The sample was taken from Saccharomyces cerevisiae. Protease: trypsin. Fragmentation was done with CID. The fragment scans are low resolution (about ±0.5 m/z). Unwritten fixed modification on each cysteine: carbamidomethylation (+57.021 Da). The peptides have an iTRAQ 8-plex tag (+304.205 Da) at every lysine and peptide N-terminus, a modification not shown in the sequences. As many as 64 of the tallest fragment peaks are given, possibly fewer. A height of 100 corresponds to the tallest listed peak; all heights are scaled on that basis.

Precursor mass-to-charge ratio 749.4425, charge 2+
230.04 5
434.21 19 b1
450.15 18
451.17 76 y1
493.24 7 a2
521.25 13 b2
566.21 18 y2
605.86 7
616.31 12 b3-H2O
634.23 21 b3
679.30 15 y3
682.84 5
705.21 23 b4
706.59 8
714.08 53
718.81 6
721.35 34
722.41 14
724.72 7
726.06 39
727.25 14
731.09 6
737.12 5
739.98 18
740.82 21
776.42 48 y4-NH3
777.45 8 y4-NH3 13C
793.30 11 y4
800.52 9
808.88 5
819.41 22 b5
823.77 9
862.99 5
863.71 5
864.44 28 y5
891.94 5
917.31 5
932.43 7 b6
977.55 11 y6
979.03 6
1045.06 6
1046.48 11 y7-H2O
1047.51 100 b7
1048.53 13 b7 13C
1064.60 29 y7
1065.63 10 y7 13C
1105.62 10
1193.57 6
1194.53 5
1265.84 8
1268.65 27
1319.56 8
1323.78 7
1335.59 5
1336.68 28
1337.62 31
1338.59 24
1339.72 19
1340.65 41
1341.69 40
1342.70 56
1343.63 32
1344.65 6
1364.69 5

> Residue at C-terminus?
Lysine, K.

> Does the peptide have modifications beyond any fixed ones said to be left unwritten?
Negative.

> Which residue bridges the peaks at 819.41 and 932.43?
For a gap of 113.02, the match is leucine or isoleucine (L/I), with residue mass 113.08.

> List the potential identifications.
ESIANLDK - 99%